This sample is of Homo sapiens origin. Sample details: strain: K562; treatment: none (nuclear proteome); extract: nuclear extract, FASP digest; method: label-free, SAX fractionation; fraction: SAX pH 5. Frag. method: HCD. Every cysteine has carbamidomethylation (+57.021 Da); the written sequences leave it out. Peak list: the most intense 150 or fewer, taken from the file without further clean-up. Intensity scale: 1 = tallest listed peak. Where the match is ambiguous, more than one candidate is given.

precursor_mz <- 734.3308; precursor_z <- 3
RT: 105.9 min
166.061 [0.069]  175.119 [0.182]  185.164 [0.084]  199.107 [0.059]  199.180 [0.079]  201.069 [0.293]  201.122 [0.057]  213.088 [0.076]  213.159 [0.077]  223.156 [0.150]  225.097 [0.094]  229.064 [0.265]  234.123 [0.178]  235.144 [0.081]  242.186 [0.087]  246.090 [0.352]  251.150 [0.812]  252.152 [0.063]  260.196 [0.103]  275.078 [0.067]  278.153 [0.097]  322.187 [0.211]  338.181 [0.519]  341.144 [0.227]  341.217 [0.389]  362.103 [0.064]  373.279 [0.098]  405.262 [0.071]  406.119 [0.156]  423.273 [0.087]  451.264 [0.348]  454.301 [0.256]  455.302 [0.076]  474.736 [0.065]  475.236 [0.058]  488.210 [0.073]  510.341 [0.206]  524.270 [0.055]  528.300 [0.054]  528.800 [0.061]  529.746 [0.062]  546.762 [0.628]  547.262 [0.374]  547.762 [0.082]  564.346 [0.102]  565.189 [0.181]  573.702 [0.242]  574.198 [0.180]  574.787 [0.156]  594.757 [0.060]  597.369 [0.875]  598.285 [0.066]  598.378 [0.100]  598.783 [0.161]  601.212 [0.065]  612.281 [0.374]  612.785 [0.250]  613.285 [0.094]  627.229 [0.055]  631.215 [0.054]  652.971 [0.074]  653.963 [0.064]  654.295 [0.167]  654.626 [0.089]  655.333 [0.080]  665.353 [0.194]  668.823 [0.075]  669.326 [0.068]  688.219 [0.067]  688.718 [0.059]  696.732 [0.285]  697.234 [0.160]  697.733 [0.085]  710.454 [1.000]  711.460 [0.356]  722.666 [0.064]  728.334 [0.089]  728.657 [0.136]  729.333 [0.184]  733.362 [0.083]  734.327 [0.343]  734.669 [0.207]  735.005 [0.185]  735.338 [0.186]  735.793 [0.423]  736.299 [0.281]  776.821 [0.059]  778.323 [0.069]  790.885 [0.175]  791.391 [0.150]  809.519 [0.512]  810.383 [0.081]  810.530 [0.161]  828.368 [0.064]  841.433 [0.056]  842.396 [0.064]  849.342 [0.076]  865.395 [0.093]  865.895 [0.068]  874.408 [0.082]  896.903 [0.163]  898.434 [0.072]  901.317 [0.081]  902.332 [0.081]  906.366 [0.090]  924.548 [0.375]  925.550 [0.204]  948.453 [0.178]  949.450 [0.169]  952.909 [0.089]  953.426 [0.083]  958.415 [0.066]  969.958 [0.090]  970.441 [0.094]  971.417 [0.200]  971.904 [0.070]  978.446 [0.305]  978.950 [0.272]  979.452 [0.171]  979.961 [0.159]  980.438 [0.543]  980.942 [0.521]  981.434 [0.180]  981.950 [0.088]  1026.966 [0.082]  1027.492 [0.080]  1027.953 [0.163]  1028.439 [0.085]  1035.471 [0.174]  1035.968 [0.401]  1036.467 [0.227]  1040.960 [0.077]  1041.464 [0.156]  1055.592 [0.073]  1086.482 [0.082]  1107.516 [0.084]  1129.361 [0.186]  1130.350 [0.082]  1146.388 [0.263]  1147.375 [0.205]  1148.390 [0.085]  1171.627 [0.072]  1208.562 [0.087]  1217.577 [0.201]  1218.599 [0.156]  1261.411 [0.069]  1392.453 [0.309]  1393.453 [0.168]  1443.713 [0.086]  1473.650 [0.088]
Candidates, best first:
1. MNCNTHGSEDMDVISHLIK (99%)
PTMs: only the fixed ones; Formula: C89H145N27O32S3; Precursor error: -0.2 ppm; Matched intensity: 45%; Order not shown by the fragments: N4-T5, G7-S8, E9-D10
Peak assignments: [(260.196, "y2"), (373.279, "y3"), (510.341, "y4"), (597.369, "y5"), (710.454, "y6"), (809.519, "y7"), (405.262, "y7++"), (924.548, "y8"), (1055.592, "y9"), (528.300, "y9++"), (1443.713, "y13"), (790.885, "y14++"), (898.434, "y16++"), (978.446, "y17++"), (1035.471, "y18++"), (246.090, "b2"), (406.119, "b3"), (902.332, "b8"), (1146.388, "b10"), (573.702, "b10++"), (1392.453, "b12"), (696.732, "b12++"), (1027.953, "b18++"), (242.186, "y2-H2O"), (1026.966, "y18-NH3++"), (229.064, "b2-NH3"), (1129.361, "b10-NH3"), (565.189, "b10-NH3++"), (688.219, "b12-NH3++"), (728.334, "precursor-H2O+++"), (728.657, "precursor-NH3+++"), (734.327, "precursor+++"), (338.181, "internal-ISH"), (362.103, "internal-DMD"), (451.264, "internal-ISHL"), (528.800, "y9++ M+1"), (574.198, "b10++ M+1"), (598.378, "y5 M+1"), (688.718, "b12-NH3++ M+1"), (697.234, "b12++ M+1"), (697.733, "b12++ M+2"), (711.460, "y6 M+1"), (791.391, "y14++ M+1"), (810.530, "y7 M+1"), (925.550, "y8 M+1"), (978.950, "y17++ M+1"), (979.452, "y17++ M+2"), (979.961, "y17++ M+3"), (1035.968, "y18++ M+1"), (1036.467, "y18++ M+2"), (1393.453, "b12 M+1")]